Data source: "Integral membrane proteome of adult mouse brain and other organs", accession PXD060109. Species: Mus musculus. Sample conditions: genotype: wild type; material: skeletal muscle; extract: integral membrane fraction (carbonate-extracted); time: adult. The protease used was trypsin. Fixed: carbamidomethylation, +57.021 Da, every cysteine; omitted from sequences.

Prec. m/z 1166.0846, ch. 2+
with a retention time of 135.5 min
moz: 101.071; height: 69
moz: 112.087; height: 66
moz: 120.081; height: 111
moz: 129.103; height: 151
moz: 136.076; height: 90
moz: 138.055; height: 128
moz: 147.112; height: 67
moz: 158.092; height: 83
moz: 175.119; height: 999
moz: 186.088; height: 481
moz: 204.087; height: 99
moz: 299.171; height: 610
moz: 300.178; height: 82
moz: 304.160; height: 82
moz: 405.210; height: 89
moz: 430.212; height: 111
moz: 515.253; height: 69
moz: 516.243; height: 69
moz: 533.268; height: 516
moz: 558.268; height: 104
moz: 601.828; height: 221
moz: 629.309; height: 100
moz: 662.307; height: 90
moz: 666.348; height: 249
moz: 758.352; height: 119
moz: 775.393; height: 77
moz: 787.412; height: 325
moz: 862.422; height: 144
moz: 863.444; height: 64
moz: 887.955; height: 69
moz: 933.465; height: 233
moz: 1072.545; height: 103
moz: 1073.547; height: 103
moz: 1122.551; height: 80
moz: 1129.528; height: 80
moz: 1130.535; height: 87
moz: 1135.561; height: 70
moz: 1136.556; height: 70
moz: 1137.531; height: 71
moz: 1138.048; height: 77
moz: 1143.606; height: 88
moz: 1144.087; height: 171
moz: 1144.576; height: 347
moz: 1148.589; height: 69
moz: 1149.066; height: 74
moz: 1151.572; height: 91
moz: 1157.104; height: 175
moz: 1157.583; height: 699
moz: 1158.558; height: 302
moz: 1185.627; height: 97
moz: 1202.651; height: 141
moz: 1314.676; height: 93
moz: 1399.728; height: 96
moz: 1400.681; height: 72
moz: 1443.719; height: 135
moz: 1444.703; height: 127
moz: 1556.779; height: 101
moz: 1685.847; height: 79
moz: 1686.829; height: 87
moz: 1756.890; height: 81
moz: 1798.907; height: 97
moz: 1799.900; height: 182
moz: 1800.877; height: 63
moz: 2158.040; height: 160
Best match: ANLMQAEIEELRASLEQTER
Reliability: almost certain
PTMs: none
Elemental formula: C96H163N29O36S
Theoretical neutral mass: 2330.1536 Da
Mass error: +0.4 ppm
Explained intensity: 69%
Cleavages seen: 16 of 19
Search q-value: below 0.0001
Protein match: Myosin-4 (Myh4, Q5SX39)
Protein positions: 1682-1701
Observed mass: 2330.155 Da
Order not fixed by the main ion series: A1-N2, I8-E9, L11-R12
Fragment matches: 175.119 y1, 1157.583 precursor-NH3++, 299.171 b3, 533.268 y4, 186.088 b2, 787.412 y13++, 666.348 y11++, 933.465 y8, 601.828 y10++, 1799.900 b16 M+1, 862.422 y7, 1202.651 y10, 1443.719 y12-NH3, 758.352 b7, 430.212 b4, 558.268 b5, 1073.547 y18++, 1072.545 y9-NH3, 1556.779 b14, 629.309 b6, 1185.627 y10-NH3, 1798.907 b16, 1314.676 y11-NH3, 662.307 y5, 405.210 y3, 1130.535 b10 M+1, 158.092 a2, 304.160 y2, 1756.890 y15-NH3, 1129.528 b10, 1685.847 y14-NH3, 775.393 y6, 101.071 Q immonium, 515.253 y4-H2O, 516.243 y4-NH3, 112.087 R-NH3 immonium